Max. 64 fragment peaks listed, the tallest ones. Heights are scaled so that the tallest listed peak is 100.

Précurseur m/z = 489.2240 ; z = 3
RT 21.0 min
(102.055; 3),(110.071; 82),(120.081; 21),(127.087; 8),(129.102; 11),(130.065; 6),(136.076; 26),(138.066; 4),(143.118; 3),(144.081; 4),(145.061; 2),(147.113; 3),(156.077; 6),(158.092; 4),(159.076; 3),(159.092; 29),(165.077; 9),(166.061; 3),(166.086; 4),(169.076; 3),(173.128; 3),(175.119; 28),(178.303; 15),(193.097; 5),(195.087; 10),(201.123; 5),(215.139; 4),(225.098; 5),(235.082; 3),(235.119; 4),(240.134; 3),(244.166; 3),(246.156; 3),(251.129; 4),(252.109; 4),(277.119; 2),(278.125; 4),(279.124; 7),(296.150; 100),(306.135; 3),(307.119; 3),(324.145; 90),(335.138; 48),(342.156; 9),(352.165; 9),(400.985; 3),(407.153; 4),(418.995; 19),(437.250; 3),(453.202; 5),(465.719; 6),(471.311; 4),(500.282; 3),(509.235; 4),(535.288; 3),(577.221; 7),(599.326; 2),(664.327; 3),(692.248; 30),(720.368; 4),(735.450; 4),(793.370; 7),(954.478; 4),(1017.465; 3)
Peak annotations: 102.055 [Imm-E]; 110.071 [Imm-H]; 120.081 [Imm-F]; 129.102 [y1-H2O]; 136.076 [Imm-Y]; 145.061 [a2]; 147.113 [y1]; 244.166 [y2]; 465.719 [y8 2+]; 509.235 [y9 2+]; 535.288 [y5]; 664.327 [y6]; 793.370 [y7]; 1017.465 [y9]
What it could be: {"DGYISHEEFSGPK": "99%"}
Mods: none; Chemical formula: C65H92N16O23; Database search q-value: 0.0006; Protein: peptidylprolyl isomerase (O3P69_010751, A0AAW0TG53); Measured neutral mass: 1464.650 Da; Stretches of unproven order: D1-I4, F9-G11

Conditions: Source species: Scylla paramamosain. The proteins had been digested by trypsin. Run on Orbitrap Fusion Lumos, fragmented with HCD.